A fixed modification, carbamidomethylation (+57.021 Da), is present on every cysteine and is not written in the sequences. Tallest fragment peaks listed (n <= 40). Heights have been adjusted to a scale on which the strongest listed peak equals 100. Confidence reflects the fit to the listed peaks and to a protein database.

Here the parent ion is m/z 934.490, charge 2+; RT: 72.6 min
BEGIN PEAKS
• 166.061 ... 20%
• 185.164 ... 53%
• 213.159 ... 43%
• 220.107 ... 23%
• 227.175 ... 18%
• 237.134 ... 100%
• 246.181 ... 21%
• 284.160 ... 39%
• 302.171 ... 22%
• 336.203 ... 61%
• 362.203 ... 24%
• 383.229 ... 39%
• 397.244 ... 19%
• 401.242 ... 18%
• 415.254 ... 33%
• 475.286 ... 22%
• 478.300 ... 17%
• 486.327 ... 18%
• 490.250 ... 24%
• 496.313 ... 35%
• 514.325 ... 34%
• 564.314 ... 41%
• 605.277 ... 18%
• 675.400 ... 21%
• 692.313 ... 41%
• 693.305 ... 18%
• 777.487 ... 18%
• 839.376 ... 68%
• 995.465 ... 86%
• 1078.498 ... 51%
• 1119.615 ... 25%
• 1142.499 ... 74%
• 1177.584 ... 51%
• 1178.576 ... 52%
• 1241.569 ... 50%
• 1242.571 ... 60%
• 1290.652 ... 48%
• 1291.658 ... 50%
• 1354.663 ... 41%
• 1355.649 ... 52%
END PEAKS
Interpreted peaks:
| m/z | ion |
|---|---|
| 246.181 | y(2) +VK |
| 490.250 | y(4) +ED |
| 605.277 | y(5) +D |
| 692.313 | y(6) +S |
| 839.376 | y(7) +F |
| 995.465 | y(9) +GV |
| 1142.499 | y(10) +M[+15.9949] |
| 1241.569 | y(11) +V |
| 1354.663 | y(12) +L |
| 213.159 | b(2) +LV |
| 401.242 | b(4) +ST |
| 514.325 | b(5) +L |
| 1078.498 | y(10)-CH4SO |
| 1290.652 | y(12)-CH4SO |
| 383.229 | b(4)-H2O |
| 496.313 | b(5)-H2O |
| 185.164 | a(2) |
| 486.327 | a(5) |
| 227.175 | internal-LL |
| 284.160 | internal-STL-H2O |
| 302.171 | internal-STL |
| 415.254 | internal-STLL |
| 1242.571 | y(11) iso1 |
| 1291.658 | y(12)-CH4SO iso1 |
Leading candidate: LVSTLLVM[+15.9949]GVFSDEDVK (prob. 0.99)
Chemical formula: C83H138N18O28S
Calculated mass: 1866.9649 Da
Intensity explained: 64%
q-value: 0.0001
Protein match: Ryanodine receptor 1 (Ryr1, E9PZQ0)
Residues: 1846-1862
Organism: Mus musculus
Precursor neutral mass: 1866.965 Da

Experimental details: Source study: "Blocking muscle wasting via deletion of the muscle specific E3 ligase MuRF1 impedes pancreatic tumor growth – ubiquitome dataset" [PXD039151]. Sample from Mus musculus. The sample: material: tibialis anterior muscle (pooled); extract: diGly (K-ε-GG) ubiquitin remnant peptide enrichment. Digested with trypsin. The fragmentation method was HCD, and the measurements were made on Orbitrap Fusion Lumos.